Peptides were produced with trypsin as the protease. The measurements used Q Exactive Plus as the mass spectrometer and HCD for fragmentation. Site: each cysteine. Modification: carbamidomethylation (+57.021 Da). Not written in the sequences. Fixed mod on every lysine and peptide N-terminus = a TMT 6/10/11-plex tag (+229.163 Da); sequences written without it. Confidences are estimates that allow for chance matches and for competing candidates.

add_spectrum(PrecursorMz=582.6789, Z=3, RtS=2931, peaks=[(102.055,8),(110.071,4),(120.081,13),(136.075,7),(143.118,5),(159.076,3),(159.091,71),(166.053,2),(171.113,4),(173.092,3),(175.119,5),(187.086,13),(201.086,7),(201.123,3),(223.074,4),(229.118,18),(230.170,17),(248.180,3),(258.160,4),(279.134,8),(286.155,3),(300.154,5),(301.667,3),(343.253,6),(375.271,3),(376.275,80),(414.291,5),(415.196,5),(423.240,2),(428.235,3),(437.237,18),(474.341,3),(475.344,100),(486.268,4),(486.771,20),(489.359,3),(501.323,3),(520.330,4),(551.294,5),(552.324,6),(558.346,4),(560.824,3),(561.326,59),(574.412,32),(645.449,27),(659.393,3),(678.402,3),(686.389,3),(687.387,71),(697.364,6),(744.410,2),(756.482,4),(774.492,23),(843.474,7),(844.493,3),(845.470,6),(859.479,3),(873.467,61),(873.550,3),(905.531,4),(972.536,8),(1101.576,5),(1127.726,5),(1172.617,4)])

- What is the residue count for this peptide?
  Its length is 12 residues.

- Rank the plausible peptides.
  1) LASGEWVEAVVK: near certain, 99%

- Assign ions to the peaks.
  immonium E	102.055
AV-CO internal	143.118
AS internal	159.076
immonium W	159.091
AV internal	171.113
EA-CO internal	173.092
EA internal	201.086
VE-CO internal	201.123
VE internal	229.118
whole tag	230.170
WV-CO internal	258.160
WV internal	286.155
VEA internal	300.154
b1	343.253
y1	376.275
b2	414.291
EWV internal	415.196
y2	475.344
b3	501.323
b4	558.346
y3	574.412
y4	645.449
a5	659.393
b5	687.387
y5-H2O	756.482
y5	774.492
a6	845.470
b6	873.467
b7	972.536
b8	1101.576
b9	1172.617

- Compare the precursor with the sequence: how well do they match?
  m/z (calc) = 582.6782; error = +1.1 ppm.

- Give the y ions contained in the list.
  y1, y2, y3, y4 and y5.

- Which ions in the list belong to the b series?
  b1, b2, b3, b4, b5, b6, b7, b8 and b9.